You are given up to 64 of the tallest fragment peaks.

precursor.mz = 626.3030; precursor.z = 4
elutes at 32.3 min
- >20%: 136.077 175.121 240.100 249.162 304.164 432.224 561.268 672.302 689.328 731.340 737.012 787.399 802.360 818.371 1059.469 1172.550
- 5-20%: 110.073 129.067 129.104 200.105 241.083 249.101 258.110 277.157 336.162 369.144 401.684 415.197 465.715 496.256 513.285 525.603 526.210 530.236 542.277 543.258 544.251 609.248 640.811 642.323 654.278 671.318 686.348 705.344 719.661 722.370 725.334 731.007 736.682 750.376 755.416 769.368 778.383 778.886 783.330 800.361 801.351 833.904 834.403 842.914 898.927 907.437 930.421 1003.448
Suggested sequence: YIQHMEQELKAQGQEQEQER, 0.99
Mods: none
Molecular formula: C104H164N32O38S
Precursor error: +8.9 ppm
Cleavages seen: 15 of 19
Neutral mass: 2501.183 Da
Order taken from the database: Y1-I2, Q3-H4, M5-E6, K10-A11
Peak assignments: 175.121 = y1, 304.164 = y2, 432.224 = y3, 561.268 = y4, 689.328 = y5, 818.371 = y6, 1003.448 = y8, 722.370 = y12^2+, 277.157 = b2, 542.277 = b4, 802.360 = b6, 401.684 = b6^2+, 930.421 = b7, 465.715 = b7^2+, 1059.469 = b8, 530.236 = b8^2+, 1172.550 = b9, 686.348 = b11^2+, 750.376 = b12^2+, 778.886 = b13^2+, 842.914 = b14^2+, 907.437 = b15^2+, 415.197 = y3-NH3, 543.258 = y4-H2O, 671.318 = y5-H2O, 672.302 = y5-NH3, 336.162 = y5-H2O^2+, 800.361 = y6-H2O, 801.351 = y6-NH3, 778.383 = y13-NH3^2+, 833.904 = b14-H2O^2+, 834.403 = b14-NH3^2+, 898.927 = b15-NH3^2+, 249.162 = a2, 200.105 = AQ internal, 240.100 = EQ-H2O internal, 258.110 = EQ internal, 526.210 = QHME internal, 110.073 = imm(H), 136.077 = imm(Y)

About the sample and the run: Taxon: Homo sapiens. Digestion was done with trypsin. Fragmentation | HCD.